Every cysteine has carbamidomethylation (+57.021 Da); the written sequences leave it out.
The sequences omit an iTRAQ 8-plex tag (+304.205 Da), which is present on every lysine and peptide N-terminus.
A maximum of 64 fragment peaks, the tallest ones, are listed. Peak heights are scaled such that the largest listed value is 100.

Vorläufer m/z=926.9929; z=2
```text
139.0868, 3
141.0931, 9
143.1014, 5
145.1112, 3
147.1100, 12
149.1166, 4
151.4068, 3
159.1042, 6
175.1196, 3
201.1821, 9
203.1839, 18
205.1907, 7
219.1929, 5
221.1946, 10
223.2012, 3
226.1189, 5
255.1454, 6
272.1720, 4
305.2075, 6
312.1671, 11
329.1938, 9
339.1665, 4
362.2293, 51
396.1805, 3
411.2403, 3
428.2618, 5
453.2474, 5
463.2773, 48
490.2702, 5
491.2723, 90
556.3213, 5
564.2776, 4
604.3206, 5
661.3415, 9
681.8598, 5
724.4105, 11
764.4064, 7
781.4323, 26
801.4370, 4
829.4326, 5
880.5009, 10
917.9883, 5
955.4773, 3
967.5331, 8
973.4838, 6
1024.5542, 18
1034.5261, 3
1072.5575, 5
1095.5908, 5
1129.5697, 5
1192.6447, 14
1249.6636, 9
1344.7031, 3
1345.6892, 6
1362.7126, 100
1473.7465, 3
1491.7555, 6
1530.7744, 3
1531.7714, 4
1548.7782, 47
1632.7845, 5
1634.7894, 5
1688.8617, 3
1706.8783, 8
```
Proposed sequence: GEP(+15.99)GPAGSVGPAGAVGPR
Probability correct: 0.90
Alternatives: none
Modified residues: oxidation on P3; Intensity explained: 66%; Source protein: Alpha2 chain of type I collagen (COL1A2, A0A1S7J1Y9); Position in protein: 979-996; Stretches of unproven order: P11-A12, G13-A14
Peak assignments:
```text
139.0868, 3 "unassigned"
141.0931, 9 "unassigned"
143.1014, 5 "unassigned"
145.1112, 3 "unassigned"
147.1100, 12 "unassigned"
149.1166, 4 "unassigned"
151.4068, 3 "unassigned"
159.1042, 6 "unassigned"
175.1196, 3 "y1"
201.1821, 9 "unassigned"
203.1839, 18 "unassigned"
205.1907, 7 "unassigned"
219.1929, 5 "unassigned"
221.1946, 10 "unassigned"
223.2012, 3 "unassigned"
226.1189, 5 "int. GPA"
255.1454, 6 "y2-NH3"
272.1720, 4 "y2"
305.2075, 6 "unassigned"
312.1671, 11 "y3-NH3"
329.1938, 9 "y3"
339.1665, 4 "int. P(+15.99)GPA"
362.2293, 51 "unassigned"
396.1805, 3 "unassigned"
411.2403, 3 "unassigned"
428.2618, 5 "y4"
453.2474, 5 "int. PAGAVG"
463.2773, 48 "a2"
490.2702, 5 "unassigned"
491.2723, 90 "b2"
556.3213, 5 "y6"
564.2776, 4 "unassigned"
604.3206, 5 "b3"
661.3415, 9 "b4"
681.8598, 5 "y16^2+"
724.4105, 11 "y8"
764.4064, 7 "y9-NH3"
781.4323, 26 "y9"
801.4370, 4 "a6"
829.4326, 5 "b6"
880.5009, 10 "y10"
917.9883, 5 "precursor-H2O^2+"
955.4773, 3 "b8-H2O"
967.5331, 8 "y11"
973.4838, 6 "b8"
1024.5542, 18 "y12"
1034.5261, 3 "unassigned"
1072.5575, 5 "b9"
1095.5908, 5 "y13"
1129.5697, 5 "b10"
1192.6447, 14 "y14"
1249.6636, 9 "y15"
1344.7031, 3 "y16-H2O"
1345.6892, 6 "y16-NH3"
1362.7126, 100 "y16"
1473.7465, 3 "y17-H2O"
1491.7555, 6 "y17"
1530.7744, 3 "unassigned"
1531.7714, 4 "unassigned"
1548.7782, 47 "unassigned"
1632.7845, 5 "unassigned"
1634.7894, 5 "unassigned"
1688.8617, 3 "unassigned"
1706.8783, 8 "unassigned"
```

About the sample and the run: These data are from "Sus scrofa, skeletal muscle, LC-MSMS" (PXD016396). Organism(s): Sus scrofa domesticus. Sample conditions: run type: fraction series; strain: Duroc x Landrace x Large White crossbred; material: longissimus dorsi skeletal muscle; multiplexed diets: control (1.31% lysine), lysine deficiency (0.83% lysine), lysine rescue, pooled reference; fraction: 12. Enzyme used for proteolysis: trypsin. MS/MS on Orbitrap Fusion, fragmentation by HCD.